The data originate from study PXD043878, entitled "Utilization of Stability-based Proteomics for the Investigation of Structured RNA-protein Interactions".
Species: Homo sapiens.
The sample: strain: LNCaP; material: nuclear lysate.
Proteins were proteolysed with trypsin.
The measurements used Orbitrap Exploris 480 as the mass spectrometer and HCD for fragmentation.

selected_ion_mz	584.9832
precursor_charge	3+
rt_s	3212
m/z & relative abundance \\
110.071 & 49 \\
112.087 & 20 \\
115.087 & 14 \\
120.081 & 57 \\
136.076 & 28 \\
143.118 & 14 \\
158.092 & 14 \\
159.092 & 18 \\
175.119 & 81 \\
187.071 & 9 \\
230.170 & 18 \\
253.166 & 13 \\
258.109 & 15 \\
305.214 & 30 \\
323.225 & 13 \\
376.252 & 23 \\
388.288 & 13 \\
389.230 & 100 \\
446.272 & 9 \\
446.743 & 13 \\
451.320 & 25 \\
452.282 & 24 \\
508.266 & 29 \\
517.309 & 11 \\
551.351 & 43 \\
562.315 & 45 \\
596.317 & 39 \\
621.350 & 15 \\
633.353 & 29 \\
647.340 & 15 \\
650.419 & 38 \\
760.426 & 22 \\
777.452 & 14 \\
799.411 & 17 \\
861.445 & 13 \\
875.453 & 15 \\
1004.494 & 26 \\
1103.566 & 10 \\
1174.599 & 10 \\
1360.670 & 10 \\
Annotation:
mz,ion
175.12,y1 +R
508.27,y3 +WF
777.45,y5 +LR
389.23,y5^2
446.74,y6^2 +D
596.32,y9^2 +AVE
376.25,b1 +(tmtpro)-A
562.32,b3 +AD
633.35,b4 +A
158.09,y1-NH3
647.34,y4-NH3
760.43,y5-NH3
875.45,y6-NH3
1004.49,y7-NH3
1103.57,y8-NH3
1174.60,y9-NH3
1360.67,y11-NH3
187.07,int. AD
258.11,int. ADA
112.09,imm. R-NH3
120.08,imm. F
159.09,imm. W
305.21,intact tag
Call: (tmtpro)-AADAVEDLRWFR
How sure: almost certain
Next best: n/a
Chemical formula: C73[13C]7H122N20[15N]2O22; Mass error: -0.1 ppm; Explained intensity: 64%; Backbone bonds with an ion: 7 of 11; Source protein: Protein kinase C and casein kinase substrate in neurons protein 2 (PACSIN2, Q9UNF0); Residues: 276-287; Organism: Homo sapiens; Order not fixed by the main ion series: A2-D3, V5-E6, L8-R9, W10-F11